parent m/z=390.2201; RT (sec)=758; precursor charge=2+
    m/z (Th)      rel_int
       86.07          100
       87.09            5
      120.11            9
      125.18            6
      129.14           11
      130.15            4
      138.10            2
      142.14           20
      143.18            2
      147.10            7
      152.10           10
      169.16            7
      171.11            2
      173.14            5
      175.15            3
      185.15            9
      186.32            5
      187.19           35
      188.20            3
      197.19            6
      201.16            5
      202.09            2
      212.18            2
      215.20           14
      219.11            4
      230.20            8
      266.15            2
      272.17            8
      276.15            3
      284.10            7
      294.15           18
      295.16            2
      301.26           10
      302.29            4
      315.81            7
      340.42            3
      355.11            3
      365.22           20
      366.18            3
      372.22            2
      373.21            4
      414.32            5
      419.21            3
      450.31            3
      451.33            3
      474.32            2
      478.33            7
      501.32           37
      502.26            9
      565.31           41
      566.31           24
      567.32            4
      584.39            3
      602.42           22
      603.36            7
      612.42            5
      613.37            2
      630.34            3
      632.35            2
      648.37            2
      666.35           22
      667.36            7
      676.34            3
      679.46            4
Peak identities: {"565.31": "y5", "187.19": "a2", "666.35": "y6", "365.22": "y3", "294.15": "y2", "215.20": "b2", "129.14": "y1-H2O", "284.10": "b3-H2O", "478.33": "y4", "147.10": "y1", "667.36": "y6 M+1", "197.19": "b2-H2O", "276.15": "y2-H2O", "366.18": "y3 M+1", "648.37": "y6-H2O"}
Possible sequences:
1. LTSLAM[Oxidation]K | 99%
Elemental formula: C33H62N8O11S
Error: -0.3 ppm
Intensity explained: 34%
Cleavages seen: 6 of 6
Protein match: Large ribosomal subunit protein uL10 (rplJ, B8I5N0)
Residues whose order the peaks leave open: none

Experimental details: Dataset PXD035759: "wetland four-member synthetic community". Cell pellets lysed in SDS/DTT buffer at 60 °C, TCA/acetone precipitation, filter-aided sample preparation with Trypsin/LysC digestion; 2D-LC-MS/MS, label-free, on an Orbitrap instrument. The proteins had been digested by trypsin. Instrument used: LTQ Orbitrap Elite. Fragmentation used: HCD. The fragment scans are low resolution (about ±0.5 m/z).